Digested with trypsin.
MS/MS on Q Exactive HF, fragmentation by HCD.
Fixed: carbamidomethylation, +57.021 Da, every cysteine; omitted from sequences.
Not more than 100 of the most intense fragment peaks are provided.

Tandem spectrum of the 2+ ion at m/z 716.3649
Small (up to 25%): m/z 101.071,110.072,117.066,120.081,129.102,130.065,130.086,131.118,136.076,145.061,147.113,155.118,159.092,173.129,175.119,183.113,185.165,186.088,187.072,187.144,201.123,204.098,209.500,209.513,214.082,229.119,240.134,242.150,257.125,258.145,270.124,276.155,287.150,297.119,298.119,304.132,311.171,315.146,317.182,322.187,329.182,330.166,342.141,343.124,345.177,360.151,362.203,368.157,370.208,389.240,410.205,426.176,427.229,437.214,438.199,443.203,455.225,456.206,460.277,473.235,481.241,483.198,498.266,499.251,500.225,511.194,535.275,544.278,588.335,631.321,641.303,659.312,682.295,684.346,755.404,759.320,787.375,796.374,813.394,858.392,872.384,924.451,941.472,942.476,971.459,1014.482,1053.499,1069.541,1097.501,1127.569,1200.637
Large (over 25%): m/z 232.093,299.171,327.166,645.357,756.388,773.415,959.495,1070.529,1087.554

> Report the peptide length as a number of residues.
13 residues in total.

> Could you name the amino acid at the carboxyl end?
K, that is, lysine.

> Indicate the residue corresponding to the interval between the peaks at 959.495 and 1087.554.
Subtraction gives 128.059, which matches the residue mass of glutamine (Q) (128.059).

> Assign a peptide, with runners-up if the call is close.
SGSIQWQGQALEK
Chance of being right: 99%
Competing matches: none

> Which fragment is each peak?
- y1, 147.113
- y2, 276.155
- y3, 389.240
- y4, 460.277
- y5, 588.335
- y6, 645.357
- y7, 773.415
- y8, 959.495
- y9, 1087.554
- y9²⁺, 544.278
- y10, 1200.637
- b2, 145.061
- b3, 232.093
- b4, 345.177
- b5, 473.235
- b6, 659.312
- b7, 787.375
- y1-H2O, 129.102
- y1-NH3, 130.086
- y2-H2O, 258.145
- y7-H2O, 755.404
- y7-NH3, 756.388
- y8-NH3, 942.476
- y9-H2O, 1069.541
- y9-NH3, 1070.529
- y9-H2O²⁺, 535.275
- b3-H2O, 214.082
- b4-H2O, 327.166
- b5-H2O, 455.225
- b5-NH3, 456.206
- b6-H2O, 641.303
- a2, 117.066
- a3, 204.098
- a4, 317.182
- a6, 631.321
- internal SI-CO, 173.129
- internal SI-H2O, 183.113
- internal QG, 186.088
- internal SI, 201.123
- internal IQ, 242.150
- internal GQA, 257.125
- internal QW-CO, 287.150
- internal SIQ-H2O, 311.171
- internal QW, 315.146
- internal SIQ, 329.182
- internal GQAL, 370.208
- internal QWQ, 443.203
- internal QWQG, 500.225
- imm(Q), 101.071
- imm(W), 159.092